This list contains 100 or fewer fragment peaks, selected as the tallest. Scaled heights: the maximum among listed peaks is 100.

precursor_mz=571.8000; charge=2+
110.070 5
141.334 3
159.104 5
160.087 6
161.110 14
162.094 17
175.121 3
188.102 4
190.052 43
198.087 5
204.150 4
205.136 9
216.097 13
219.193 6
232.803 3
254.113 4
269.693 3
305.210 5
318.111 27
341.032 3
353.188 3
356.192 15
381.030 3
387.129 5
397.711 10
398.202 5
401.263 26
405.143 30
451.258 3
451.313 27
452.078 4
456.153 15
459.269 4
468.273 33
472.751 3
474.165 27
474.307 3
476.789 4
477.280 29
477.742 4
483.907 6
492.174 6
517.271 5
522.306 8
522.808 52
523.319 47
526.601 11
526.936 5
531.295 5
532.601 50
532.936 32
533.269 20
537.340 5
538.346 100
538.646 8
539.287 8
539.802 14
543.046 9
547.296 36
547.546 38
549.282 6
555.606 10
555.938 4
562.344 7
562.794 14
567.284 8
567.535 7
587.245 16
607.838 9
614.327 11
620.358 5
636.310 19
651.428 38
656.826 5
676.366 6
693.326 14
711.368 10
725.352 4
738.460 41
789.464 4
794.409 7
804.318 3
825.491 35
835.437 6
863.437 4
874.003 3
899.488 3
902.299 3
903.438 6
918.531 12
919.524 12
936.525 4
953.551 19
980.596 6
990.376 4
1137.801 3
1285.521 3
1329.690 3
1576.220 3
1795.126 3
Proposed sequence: (ac)-M(ox)QSSISK(itraq8), probability 0.99
PTMs: acetylation on the N-terminus, oxidation on M1 and an iTRAQ 8-plex tag on K7; Elemental formula: C40[13C]7H83N12[15N]O17S; Monoisotopic mass: 1141.5956 Da; Precursor error: -8.9 ppm; Share of listed intensity explained: 40%; Backbone bonds with an ion: 6 of 6; From protein: Casein kinase I (PHATRDRAFT_21821, B7G4G4); Location: 1-7; Measured neutral mass: 1141.585 Da
Peak labels:
mz,ion
451.313,y1
538.346,y2
651.428,y3
738.460,y4
825.491,y5
953.551,y6
477.280,y6++
190.052,b1
318.111,b2
405.143,b3
492.174,b4
936.525,y6-NH3
468.273,y6-H2O++
254.113,b2-CH4SO
387.129,b3-H2O
474.165,b4-H2O
587.245,b5-H2O
539.802,parent-CH4SO++
562.794,parent-H2O++
305.210,cleaved tag

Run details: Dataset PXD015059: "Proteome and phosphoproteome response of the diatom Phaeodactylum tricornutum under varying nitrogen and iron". The sample is from Phaeodactylum tricornutum. Sample details: material: cells. Digested with trypsin. The instrument used was LTQ Orbitrap Velos.